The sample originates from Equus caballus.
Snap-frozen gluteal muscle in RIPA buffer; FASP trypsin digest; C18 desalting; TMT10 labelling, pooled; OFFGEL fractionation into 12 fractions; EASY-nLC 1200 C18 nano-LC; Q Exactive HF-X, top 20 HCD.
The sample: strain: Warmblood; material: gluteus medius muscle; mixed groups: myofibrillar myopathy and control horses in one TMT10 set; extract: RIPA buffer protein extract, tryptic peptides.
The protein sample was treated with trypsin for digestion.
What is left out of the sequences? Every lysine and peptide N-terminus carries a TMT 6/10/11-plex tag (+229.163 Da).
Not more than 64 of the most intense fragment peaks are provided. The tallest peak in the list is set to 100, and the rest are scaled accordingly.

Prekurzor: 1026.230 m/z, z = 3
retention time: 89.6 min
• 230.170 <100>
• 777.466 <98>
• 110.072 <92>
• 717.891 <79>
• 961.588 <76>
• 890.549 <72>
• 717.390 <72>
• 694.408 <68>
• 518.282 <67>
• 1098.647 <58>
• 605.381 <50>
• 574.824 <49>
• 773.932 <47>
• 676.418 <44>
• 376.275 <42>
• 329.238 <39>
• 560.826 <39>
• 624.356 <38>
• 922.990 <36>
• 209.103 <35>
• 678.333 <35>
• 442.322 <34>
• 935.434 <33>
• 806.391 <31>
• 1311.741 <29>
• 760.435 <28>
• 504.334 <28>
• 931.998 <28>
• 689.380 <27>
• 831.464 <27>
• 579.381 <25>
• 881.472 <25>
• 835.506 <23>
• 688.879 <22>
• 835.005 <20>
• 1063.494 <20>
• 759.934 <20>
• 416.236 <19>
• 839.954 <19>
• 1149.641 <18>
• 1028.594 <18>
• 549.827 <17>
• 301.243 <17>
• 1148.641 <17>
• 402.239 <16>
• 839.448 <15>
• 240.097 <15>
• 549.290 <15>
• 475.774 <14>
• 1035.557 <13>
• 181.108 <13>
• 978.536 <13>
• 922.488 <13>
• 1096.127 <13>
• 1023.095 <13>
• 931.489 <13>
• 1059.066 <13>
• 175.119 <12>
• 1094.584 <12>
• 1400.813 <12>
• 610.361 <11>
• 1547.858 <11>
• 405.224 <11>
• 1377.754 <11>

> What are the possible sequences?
{"VIHDHFGIVEGLMTTVHAITATQK": 0.99}

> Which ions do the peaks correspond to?
* 376.275 = y1
* 504.334 = y2
* 605.381 = y3
* 676.418 = y4
* 777.466 = y5
* 890.549 = y6
* 961.588 = y7
* 1098.647 = y8
* 549.827 = y8^2
* 329.238 = b1
* 442.322 = b2
* 579.381 = b3
* 694.408 = b4
* 831.464 = b5
* 416.236 = b5^2
* 978.536 = b6
* 1035.557 = b7
* 518.282 = b7^2
* 1148.641 = b8
* 574.824 = b8^2
* 624.356 = b9^2
* 688.879 = b10^2
* 717.390 = b11^2
* 773.932 = b12^2
* 839.448 = b13^2
* 760.435 = y5-NH3
* 931.489 = b15-H2O^2
* 301.243 = a1
* 181.108 = internal HA-CO
* 209.103 = internal HA
* 110.072 = H immonium
* 230.170 = cleaved tag
* 689.380 = b10^2 M+1
* 717.891 = b11^2 M+1
* 839.954 = b13^2 M+1
* 931.998 = b15-H2O^2 M+1
* 1149.641 = b8 M+1

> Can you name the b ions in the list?
b1, b2, b3, b4, b5, b6, b7, b8, b9, b10, b11, b12 and b13.

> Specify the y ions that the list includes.
y1, y2, y3, y4, y5, y6, y7 and y8.

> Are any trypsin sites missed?
None present.

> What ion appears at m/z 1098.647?
Assignment for m/z 1098.647: y8, i.e. the last 8 residues (HAITATQK), charge 1+.